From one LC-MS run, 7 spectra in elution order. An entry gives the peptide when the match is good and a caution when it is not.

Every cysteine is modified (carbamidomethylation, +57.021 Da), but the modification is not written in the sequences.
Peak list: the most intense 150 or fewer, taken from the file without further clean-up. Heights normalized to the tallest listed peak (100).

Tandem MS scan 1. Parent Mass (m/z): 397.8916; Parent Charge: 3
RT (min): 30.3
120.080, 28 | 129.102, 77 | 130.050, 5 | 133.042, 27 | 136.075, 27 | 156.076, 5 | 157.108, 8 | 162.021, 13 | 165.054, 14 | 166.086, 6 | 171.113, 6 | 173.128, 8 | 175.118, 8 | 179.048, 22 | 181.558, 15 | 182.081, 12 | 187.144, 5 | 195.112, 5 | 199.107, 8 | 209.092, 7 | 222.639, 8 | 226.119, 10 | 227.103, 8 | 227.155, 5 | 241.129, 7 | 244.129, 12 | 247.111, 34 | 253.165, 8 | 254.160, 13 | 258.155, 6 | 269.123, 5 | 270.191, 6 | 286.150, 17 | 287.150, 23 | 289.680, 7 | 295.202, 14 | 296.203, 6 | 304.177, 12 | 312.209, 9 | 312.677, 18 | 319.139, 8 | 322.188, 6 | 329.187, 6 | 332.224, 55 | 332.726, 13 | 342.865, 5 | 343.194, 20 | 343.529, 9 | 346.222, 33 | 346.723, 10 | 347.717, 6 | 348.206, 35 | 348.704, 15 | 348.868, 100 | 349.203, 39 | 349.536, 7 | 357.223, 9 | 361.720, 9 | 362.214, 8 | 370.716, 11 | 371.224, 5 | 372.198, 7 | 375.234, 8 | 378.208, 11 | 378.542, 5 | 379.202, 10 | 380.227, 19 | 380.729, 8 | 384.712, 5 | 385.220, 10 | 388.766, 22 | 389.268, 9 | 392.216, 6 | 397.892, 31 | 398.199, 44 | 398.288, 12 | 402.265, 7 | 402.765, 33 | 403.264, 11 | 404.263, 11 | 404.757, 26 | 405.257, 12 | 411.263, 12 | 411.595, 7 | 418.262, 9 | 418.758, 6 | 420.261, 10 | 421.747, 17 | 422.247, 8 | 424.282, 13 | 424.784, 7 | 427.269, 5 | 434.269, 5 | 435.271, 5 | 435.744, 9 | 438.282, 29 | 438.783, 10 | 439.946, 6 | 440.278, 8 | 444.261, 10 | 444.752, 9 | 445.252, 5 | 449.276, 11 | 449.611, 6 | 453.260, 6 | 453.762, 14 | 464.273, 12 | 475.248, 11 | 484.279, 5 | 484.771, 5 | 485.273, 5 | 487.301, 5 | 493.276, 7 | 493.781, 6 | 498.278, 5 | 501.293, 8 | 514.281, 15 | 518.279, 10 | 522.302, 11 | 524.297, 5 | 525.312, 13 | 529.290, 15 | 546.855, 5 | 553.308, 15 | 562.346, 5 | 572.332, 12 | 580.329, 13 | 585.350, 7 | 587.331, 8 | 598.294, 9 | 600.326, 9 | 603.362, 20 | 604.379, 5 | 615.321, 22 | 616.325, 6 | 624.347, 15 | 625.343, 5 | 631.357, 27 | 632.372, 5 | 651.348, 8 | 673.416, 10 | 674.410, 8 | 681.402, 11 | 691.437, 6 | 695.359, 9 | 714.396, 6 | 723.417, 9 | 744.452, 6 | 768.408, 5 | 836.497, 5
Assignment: REVRESIRF
Conf.: strong
Mods: none
Backbone bonds with an ion: 8 of 8
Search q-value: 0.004
Observed mass: 1190.653 Da
Stretches of unproven order: none
Assigned peaks:
397.892 → precursor^3
120.080 → imm F
286.150 → b2
453.762 → y7^2
304.177 → y2-H2O
522.302 → y4
379.202 → b6^2
385.220 → b3
518.279 → y8^2
435.744 → b7^2
357.223 → a3
444.752 → y7-H2O^2
651.348 → y5
322.188 → y2
166.086 → y1
258.155 → a2
392.216 → precursor-NH3^3
445.252 → y7-H2O^2+i
524.297 → b4-NH3
269.123 → b2-NH3

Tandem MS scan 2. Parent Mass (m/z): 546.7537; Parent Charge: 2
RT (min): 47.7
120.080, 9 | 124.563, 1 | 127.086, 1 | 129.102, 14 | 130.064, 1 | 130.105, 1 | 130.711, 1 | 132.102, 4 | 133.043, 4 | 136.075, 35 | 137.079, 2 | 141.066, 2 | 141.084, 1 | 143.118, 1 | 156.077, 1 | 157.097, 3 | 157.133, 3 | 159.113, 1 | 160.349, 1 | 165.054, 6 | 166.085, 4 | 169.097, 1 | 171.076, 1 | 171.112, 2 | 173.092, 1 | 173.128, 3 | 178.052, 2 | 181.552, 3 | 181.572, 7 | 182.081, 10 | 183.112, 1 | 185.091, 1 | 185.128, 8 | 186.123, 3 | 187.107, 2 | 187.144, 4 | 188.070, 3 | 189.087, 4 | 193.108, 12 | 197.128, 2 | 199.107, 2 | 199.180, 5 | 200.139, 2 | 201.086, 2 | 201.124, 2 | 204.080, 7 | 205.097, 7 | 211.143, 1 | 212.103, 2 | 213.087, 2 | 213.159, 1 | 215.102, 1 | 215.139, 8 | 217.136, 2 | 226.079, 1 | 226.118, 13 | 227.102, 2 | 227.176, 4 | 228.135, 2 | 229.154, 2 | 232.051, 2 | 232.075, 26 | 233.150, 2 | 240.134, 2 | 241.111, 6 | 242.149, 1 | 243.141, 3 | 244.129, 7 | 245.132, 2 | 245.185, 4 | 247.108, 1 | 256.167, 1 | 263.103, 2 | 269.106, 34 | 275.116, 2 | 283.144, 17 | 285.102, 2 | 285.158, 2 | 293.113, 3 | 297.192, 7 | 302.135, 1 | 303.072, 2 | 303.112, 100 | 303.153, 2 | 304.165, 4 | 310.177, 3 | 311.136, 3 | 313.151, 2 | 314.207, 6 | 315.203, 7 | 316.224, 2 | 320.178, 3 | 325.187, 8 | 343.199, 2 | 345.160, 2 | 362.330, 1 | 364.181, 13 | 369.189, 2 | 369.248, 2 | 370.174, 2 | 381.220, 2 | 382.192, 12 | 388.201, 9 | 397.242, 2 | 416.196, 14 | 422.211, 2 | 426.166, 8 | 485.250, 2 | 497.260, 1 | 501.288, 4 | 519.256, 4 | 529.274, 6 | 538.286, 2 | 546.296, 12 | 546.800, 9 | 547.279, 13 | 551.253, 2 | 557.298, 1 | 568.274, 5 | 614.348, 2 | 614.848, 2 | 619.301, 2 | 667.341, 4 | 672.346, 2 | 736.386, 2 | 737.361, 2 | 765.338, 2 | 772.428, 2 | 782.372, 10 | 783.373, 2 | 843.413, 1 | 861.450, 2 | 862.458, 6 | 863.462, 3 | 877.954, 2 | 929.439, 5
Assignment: YFDVGSNKY
Conf.: strong
Mods: none
Backbone bonds with an ion: 6 of 8
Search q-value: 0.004
Observed mass: 1091.493 Da
Stretches of unproven order: G5-N7
Assigned peaks:
136.075 → imm Y
283.144 → a2
182.081 → y1
782.372 → y7
120.080 → imm F
426.166 → b3
929.439 → y8
568.274 → y5
667.341 → y6
310.177 → y2
311.136 → b2
137.079 → imm Y+i
551.253 → y5-NH3
783.373 → y7+i
765.338 → y7-NH3

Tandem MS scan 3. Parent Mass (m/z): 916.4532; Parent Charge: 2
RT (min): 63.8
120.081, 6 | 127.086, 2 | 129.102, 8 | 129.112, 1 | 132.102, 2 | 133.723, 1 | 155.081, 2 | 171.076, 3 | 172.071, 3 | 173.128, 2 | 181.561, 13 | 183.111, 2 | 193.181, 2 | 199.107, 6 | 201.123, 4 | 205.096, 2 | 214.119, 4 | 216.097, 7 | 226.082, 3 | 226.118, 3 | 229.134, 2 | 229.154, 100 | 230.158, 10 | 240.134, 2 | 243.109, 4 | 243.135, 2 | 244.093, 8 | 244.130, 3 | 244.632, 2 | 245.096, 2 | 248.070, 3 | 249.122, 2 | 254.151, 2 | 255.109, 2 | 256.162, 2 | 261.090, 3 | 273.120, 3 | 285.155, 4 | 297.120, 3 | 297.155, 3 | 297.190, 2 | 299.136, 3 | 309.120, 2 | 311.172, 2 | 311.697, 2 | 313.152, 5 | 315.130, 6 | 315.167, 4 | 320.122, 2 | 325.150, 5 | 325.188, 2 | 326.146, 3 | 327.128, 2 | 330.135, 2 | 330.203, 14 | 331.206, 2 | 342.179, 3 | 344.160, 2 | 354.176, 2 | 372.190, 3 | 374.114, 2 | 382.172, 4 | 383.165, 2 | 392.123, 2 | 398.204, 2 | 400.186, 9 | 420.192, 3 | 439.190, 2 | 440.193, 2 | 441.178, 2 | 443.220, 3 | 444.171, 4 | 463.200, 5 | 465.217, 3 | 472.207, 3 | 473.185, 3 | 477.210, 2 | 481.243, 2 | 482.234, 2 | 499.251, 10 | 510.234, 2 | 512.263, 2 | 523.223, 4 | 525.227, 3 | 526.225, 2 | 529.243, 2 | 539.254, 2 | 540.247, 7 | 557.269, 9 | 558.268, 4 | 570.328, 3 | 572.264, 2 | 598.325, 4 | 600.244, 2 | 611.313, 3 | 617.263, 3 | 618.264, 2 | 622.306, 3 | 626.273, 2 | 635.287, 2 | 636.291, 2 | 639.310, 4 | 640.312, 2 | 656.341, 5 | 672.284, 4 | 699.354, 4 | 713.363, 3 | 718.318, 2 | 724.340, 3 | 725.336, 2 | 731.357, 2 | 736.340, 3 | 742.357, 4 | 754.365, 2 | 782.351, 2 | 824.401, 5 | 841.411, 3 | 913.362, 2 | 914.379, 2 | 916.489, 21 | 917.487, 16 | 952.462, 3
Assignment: VTNGANVNAQSQNGFTPL
Conf.: very strong
Mods: none
Backbone bonds with an ion: 10 of 17
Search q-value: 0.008
Observed mass: 1830.892 Da
Stretches of unproven order: V1-T2, N8-A9, Q10-F15
Assigned peaks:
229.154 → y2
330.203 → y3
230.158 → y2+i
557.269 → b6
540.247 → b6-NH3
216.097 → int. TN
120.081 → imm F
199.107 → int. TP
656.341 → b7
824.401 → b9-NH3
201.123 → b2
315.167 → b3
639.310 → b7-NH3
214.119 → int. NV
243.109 → int. QN
558.268 → b6+i
285.155 → int. ANV
172.071 → int. NG
952.462 → b10-NH3
443.220 → b5
297.155 → b3-H2O
326.146 → int. QSQ-H2O
841.411 → b9
372.190 → b4
342.179 → int. GANV
273.120 → int. TNG
640.312 → b7-NH3+i
331.206 → y3+i
255.109 → int. TNG-H2O
354.176 → b4-H2O
539.254 → b6-H2O
344.160 → int. QSQ
205.096 → int. GF
249.122 → int. FT
183.111 → b2-H2O
132.102 → y1
173.128 → a2

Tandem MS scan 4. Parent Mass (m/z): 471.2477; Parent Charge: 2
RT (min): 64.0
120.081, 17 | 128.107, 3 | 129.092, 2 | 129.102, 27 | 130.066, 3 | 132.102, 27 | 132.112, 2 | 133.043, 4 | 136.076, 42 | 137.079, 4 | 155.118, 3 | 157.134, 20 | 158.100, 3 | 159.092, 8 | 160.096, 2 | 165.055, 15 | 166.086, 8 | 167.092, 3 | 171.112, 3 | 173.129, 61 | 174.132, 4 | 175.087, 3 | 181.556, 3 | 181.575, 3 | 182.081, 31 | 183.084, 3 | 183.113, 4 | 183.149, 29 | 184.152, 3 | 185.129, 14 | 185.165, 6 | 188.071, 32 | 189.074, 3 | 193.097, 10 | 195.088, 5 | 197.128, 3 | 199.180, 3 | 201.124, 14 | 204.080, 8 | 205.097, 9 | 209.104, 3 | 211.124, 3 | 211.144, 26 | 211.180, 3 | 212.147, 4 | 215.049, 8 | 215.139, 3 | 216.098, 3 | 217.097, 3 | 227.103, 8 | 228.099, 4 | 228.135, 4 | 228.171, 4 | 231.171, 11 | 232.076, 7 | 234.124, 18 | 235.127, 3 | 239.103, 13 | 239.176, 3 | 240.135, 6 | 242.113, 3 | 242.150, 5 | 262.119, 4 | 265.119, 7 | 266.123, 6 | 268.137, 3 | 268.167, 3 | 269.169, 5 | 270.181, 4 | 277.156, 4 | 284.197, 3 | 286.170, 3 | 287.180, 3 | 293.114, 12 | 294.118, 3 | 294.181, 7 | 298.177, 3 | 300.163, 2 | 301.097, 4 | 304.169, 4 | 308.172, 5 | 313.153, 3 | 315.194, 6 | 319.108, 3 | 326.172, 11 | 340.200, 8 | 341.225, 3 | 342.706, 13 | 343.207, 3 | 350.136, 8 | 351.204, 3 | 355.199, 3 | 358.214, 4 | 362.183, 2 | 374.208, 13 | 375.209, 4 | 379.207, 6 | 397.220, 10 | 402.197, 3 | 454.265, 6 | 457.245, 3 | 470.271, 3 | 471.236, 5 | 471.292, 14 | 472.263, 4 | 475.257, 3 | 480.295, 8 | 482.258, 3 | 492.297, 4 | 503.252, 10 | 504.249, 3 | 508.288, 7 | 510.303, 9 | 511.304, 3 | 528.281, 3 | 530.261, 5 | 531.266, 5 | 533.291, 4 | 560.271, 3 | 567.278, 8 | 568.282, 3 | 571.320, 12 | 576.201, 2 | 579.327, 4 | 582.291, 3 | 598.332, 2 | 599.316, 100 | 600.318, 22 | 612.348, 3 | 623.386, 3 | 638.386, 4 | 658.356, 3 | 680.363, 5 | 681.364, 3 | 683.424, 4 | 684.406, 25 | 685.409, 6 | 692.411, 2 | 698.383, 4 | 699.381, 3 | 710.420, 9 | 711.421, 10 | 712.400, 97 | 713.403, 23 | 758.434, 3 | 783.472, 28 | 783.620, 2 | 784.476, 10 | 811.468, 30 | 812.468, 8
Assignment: ACSLLGHAL
Conf.: strong
Mods: only the fixed ones
Backbone bonds with an ion: 6 of 8
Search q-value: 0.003
Observed mass: 940.481 Da
Stretches of unproven order: A1-C2, H7-A8
Assigned peaks:
132.102 → y1
185.129 → y2-H2O
397.220 → y4
710.420 → y7
510.303 → y5
340.200 → y3
204.080 → a2
232.076 → b2
379.207 → y4-H2O
133.043 → imm C(cam)
301.097 → b3-H2O
511.304 → y5+i
623.386 → y6
319.108 → b3
692.411 → y7-H2O

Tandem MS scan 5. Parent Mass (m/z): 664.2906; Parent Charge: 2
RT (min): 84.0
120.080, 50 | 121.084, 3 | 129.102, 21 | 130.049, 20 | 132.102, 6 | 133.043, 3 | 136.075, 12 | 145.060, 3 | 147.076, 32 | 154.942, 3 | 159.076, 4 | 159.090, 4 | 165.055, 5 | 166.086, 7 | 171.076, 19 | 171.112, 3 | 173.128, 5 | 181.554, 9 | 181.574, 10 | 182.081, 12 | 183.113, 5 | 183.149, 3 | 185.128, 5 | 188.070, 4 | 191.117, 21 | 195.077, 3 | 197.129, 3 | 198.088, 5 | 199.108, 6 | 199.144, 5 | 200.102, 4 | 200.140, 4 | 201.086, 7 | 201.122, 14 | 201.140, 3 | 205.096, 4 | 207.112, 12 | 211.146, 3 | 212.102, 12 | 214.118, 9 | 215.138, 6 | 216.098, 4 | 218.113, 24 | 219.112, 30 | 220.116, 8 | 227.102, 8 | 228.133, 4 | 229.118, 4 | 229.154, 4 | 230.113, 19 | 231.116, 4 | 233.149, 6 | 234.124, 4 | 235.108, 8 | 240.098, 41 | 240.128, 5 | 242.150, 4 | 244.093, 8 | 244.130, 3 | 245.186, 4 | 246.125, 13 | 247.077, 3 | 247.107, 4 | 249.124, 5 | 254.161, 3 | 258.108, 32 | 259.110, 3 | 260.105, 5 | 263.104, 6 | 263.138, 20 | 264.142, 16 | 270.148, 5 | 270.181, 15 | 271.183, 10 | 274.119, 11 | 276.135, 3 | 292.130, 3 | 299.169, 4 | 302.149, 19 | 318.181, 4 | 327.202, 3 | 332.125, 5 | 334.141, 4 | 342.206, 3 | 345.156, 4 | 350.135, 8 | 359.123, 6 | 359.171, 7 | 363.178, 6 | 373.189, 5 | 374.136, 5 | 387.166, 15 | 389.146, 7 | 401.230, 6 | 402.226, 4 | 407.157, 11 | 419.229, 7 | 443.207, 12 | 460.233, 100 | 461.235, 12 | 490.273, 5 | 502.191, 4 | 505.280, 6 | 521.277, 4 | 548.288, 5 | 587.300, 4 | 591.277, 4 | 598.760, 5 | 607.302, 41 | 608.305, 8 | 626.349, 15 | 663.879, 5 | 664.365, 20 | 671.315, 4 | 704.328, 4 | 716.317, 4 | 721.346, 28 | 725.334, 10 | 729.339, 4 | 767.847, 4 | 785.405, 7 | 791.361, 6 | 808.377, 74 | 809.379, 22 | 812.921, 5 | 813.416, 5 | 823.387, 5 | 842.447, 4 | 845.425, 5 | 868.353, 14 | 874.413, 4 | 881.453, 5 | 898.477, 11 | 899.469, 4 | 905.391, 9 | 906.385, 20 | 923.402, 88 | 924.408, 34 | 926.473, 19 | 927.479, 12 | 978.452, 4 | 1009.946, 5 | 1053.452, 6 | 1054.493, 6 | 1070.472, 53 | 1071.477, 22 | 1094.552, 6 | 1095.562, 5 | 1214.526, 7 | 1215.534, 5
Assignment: unknown
Observed mass: 1326.567 Da

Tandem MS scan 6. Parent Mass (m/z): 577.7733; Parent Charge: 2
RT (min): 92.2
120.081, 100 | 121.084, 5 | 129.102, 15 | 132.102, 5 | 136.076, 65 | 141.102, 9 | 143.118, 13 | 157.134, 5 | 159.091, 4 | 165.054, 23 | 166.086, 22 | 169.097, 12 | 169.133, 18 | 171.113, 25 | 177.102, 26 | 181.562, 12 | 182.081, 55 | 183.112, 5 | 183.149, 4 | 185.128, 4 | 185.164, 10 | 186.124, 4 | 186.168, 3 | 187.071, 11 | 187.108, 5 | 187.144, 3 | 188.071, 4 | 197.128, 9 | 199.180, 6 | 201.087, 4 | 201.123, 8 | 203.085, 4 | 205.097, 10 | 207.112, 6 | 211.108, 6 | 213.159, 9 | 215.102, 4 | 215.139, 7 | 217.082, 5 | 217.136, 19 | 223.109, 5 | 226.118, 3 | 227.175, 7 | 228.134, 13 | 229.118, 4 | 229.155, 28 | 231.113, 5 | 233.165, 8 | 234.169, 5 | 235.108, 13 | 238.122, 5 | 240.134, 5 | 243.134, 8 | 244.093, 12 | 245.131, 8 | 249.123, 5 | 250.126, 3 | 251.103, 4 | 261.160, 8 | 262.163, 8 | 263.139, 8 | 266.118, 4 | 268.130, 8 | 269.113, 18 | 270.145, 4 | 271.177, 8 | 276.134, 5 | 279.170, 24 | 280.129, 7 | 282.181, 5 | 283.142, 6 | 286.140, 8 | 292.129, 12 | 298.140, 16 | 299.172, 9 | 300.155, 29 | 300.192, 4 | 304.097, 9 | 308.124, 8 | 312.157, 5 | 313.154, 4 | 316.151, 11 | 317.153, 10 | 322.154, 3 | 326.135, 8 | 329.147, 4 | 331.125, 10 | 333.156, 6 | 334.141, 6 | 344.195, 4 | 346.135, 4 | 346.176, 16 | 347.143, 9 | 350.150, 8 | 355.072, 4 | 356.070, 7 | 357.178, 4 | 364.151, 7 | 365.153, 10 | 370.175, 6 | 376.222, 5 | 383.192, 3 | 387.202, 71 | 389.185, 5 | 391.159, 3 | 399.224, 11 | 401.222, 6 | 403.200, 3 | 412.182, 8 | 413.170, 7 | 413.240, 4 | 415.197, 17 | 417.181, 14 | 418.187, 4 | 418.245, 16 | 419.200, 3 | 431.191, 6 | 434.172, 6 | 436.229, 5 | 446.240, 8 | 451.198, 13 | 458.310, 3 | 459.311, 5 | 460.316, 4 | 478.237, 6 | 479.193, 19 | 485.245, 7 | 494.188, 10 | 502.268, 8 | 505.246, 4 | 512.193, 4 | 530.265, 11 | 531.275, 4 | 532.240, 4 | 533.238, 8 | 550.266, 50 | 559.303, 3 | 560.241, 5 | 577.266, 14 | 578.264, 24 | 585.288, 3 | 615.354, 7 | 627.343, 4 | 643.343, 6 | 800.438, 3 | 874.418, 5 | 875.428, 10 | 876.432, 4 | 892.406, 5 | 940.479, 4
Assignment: LMGDLLGEGSY
Conf.: very strong
Mods: none
Backbone bonds with an ion: 7 of 10
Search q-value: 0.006
Observed mass: 1153.532 Da
Stretches of unproven order: L1-M2, G3-D4, G7-E8
Assigned peaks:
136.076 → imm Y
182.081 → y1
217.136 → a2
269.113 → y2
417.181 → b4
530.265 → b5
494.188 → y5-H2O
502.268 → a5
245.131 → b2
326.135 → y3
308.124 → y3-H2O
615.354 → a6
643.343 → b6
892.406 → y9-H2O
389.185 → a4
251.103 → y2-H2O
418.187 → b4+i

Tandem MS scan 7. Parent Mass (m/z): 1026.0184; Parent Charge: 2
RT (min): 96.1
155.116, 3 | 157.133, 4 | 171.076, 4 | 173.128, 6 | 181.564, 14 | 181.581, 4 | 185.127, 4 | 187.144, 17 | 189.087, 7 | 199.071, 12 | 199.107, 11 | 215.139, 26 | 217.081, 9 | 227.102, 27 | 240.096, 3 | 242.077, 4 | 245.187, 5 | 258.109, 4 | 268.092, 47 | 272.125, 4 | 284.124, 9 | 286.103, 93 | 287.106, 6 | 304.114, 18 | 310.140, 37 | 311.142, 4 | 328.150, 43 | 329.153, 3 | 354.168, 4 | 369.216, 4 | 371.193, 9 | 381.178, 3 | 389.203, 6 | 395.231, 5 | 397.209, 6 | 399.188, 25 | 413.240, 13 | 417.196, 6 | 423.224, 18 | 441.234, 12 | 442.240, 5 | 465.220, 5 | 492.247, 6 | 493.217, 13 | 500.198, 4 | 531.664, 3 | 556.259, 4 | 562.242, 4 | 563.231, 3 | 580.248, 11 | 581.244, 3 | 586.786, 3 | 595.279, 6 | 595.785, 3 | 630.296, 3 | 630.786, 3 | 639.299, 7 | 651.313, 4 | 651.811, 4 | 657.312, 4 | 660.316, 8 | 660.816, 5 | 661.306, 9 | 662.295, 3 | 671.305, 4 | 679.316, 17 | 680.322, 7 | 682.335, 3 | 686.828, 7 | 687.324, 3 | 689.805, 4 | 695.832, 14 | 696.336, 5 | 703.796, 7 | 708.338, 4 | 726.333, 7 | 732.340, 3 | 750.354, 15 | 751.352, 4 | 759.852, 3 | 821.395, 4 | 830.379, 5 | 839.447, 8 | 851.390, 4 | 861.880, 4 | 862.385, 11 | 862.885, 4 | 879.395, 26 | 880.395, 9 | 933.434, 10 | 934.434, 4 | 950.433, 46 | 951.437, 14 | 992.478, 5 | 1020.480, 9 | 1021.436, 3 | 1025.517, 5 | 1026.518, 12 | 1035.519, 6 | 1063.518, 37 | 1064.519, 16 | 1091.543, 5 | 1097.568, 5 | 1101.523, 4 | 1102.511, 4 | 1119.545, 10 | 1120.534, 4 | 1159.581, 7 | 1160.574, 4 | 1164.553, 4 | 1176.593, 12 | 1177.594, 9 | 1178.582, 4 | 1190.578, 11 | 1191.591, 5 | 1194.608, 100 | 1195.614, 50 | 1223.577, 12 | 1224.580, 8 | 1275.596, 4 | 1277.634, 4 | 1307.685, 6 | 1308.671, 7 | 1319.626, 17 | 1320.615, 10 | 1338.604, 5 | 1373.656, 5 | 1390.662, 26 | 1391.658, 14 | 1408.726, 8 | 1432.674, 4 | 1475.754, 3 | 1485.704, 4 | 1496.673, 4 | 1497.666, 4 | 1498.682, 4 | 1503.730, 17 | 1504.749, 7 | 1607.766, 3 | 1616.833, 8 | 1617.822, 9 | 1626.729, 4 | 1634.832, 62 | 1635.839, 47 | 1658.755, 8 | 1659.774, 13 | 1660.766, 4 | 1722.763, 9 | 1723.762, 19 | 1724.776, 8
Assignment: DTSIPETIPGSNHSVAEALL
Conf.: strong
Mods: none
Backbone bonds with an ion: 9 of 19
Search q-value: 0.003
Observed mass: 2050.022 Da
Stretches of unproven order: D1-T2, P5-E6, G10-N12, H13-A18
Assigned peaks:
1194.608 → y12
286.103 → b3-H2O
1634.832 → y16
1195.614 → y12+i
1635.839 → y16+i
328.150 → int. PET
310.140 → int. PET-H2O
399.188 → b4-H2O
304.114 → b3
493.217 → int. PGSNH
1176.593 → y12-H2O
441.234 → int. IPET
199.071 → b2-H2O
580.248 → int. PGSNHS
1177.594 → y12-H2O+i
1617.822 → y16-NH3
371.193 → int. VAEA
217.081 → b2
839.447 → y8
1616.833 → y16-H2O
1408.726 → y14
189.087 → a2
726.333 → b7-H2O
389.203 → a4
287.106 → b3-H2O+i
417.196 → b4
1307.685 → y13
245.187 → y2
1097.568 → y11
442.240 → int. IPET+i
272.125 → int. AEA
311.142 → int. PET-H2O+i
759.852 → b15-NH3^2
329.153 → int. PET+i

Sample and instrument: The analysed material came from Homo sapiens. enzyme=chymotrypsin. Measured on Orbitrap Eclipse (HCD).